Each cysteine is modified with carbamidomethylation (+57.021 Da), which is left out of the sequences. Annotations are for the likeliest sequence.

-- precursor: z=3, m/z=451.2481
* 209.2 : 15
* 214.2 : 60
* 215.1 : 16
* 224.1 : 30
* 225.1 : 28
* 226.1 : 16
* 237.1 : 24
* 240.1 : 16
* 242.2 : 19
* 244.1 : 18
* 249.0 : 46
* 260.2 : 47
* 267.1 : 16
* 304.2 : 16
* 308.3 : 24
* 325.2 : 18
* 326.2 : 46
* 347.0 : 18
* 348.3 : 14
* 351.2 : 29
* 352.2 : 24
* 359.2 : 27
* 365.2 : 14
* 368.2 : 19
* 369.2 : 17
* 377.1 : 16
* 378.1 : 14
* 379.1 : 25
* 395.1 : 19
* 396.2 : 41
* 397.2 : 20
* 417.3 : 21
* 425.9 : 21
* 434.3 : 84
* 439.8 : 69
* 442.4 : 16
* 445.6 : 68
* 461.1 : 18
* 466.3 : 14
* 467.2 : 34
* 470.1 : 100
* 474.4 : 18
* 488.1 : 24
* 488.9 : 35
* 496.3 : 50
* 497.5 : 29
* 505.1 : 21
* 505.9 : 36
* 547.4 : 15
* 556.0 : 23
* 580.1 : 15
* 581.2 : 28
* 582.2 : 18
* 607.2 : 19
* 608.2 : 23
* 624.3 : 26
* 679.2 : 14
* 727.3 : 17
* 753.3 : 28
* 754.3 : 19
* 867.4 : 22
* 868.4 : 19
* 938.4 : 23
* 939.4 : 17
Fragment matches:
260.2  y2 +IK
359.2  y3 +V
496.3  y4 +H
624.3  y5 +Q
753.3  y6 +E
377.1  y6²⁺
867.4  y7 +N
434.3  y7²⁺
938.4  y8 +A
470.1  y8²⁺
505.1  y9²⁺ +A
556.0  y10²⁺ +T
242.2  b2 +QL
224.1  b2-H2O
326.2  b3-NH3
396.2  b4-H2O
467.2  b5-H2O
581.2  b6-H2O
214.2  a2
445.6  precursor-H2O³⁺
939.4  y8 iso1
Proposed peptide: QLTAANEQHVIK
Estimated confidence: 0.99
Alternative assignments: n/a
Mods: none
Calculated monoisotopic mass: 1350.7256 Da
Explained intensity: 47%
Bonds covered: 9 of 11
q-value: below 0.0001
Organism: Bacillus subtilis
Observed mass: 1350.722 Da
Order not shown by the fragments: Q1-L2, I11-K12

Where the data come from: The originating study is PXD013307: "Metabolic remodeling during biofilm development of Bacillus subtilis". Taxonomy: Bacillus subtilis subsp. subtilis NCIB 3610 = ATCC 6051 = DSM 10. The sample: strain: NCIB 3610; material: pellicle biofilm cells; time: 32 h. The digestion used trypsin. How were the ions fragmented? By HCD. Fragment m/z values are accurate only to about 0.5.